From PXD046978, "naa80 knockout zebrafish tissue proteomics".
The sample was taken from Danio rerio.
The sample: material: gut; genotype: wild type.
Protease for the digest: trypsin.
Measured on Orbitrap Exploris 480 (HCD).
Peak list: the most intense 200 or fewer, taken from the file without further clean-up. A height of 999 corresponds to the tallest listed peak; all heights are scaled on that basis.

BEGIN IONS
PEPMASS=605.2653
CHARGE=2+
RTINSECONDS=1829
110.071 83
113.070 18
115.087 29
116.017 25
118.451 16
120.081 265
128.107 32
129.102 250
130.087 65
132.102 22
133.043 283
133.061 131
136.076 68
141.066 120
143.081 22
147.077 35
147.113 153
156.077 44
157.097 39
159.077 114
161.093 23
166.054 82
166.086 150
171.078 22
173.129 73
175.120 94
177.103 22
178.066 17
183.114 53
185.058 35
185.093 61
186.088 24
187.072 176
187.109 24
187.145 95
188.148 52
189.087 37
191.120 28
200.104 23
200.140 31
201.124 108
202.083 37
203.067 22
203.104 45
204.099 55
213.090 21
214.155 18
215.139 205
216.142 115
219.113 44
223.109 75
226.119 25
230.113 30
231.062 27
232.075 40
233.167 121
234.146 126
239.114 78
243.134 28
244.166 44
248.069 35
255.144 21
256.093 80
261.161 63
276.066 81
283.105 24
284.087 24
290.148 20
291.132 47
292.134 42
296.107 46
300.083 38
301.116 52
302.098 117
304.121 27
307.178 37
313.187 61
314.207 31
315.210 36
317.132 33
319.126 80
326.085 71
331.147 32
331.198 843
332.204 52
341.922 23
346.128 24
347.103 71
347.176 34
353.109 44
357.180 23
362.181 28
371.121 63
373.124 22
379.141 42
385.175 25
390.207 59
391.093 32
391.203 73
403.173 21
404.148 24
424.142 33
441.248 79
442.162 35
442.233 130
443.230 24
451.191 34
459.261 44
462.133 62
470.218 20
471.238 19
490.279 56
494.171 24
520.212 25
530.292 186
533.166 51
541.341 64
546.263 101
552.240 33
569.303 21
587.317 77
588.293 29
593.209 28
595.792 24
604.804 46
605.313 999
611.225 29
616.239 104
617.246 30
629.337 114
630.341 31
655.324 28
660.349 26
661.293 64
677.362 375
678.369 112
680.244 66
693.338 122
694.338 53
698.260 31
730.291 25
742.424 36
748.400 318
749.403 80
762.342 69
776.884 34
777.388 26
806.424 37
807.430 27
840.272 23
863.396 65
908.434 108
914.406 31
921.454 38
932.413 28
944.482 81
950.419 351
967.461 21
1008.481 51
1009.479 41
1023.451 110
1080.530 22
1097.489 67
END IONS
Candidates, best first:
1. ADDC(+57.02)AFAQPSK (near certain, 99%)
Mods: carbamidomethylation on C4; Elemental formula: C50H76N14O19S; Error: +2.4 ppm; Intensity explained: 37%; Bonds covered: 9 of 10; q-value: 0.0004; Protein match: Triokinase/FMN cyclase (tkfc, Q08CB4); Protein positions: 139-149; Observed mass: 1208.516 Da; Order not shown by the fragments: A1-D2
Peak identities: [(331.198, "y3"), (677.362, "y6"), (748.400, "y7"), (133.043, "imm. C(cam)"), (120.081, "imm. F"), (129.102, "y1-H2O"), (530.292, "y5"), (187.072, "b2"), (147.113, "y1"), (442.233, "y4-NH3"), (234.146, "y2"), (302.098, "b3"), (159.077, "a2"), (678.369, "y6 isotope"), (1023.451, "y9"), (908.434, "y8"), (749.403, "y7 isotope"), (441.248, "y4-H2O"), (347.103, "internal DC(+57.02)A"), (680.244, "b6"), (130.087, "y1-NH3"), (462.133, "b4"), (313.187, "y3-H2O"), (332.204, "y3 isotope"), (533.166, "b5"), (459.261, "y4"), (379.141, "internal C(+57.02)AF"), (391.093, "internal DDC(+57.02)"), (494.171, "internal DC(+57.02)AF"), (284.087, "b3-H2O"), (290.148, "internal AFA")]